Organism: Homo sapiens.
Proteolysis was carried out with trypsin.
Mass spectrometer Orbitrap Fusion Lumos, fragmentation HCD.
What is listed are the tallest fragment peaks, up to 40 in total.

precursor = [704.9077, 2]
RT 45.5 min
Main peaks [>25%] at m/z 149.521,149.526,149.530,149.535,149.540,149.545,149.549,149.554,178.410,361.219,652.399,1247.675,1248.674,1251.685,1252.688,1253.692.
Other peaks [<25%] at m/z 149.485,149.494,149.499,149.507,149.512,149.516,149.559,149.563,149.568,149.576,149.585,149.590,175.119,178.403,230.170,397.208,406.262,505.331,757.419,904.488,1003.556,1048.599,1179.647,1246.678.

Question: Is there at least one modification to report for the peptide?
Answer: Yes, report a TMTpro tag on the N-terminus.

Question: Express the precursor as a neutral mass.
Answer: 1407.801 Da, the result of (m/z minus 1.00728) times 2.

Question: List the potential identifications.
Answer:
1) (tmtpro)-TVFPLADVSR (very strong)

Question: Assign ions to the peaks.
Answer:
mz,ion
175.119,y1
361.219,y3
757.419,y7
904.488,y8
1003.556,y9
406.262,b1
505.331,b2
652.399,b3
1048.599,b7

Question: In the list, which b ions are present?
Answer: b1, b2, b3 and b7.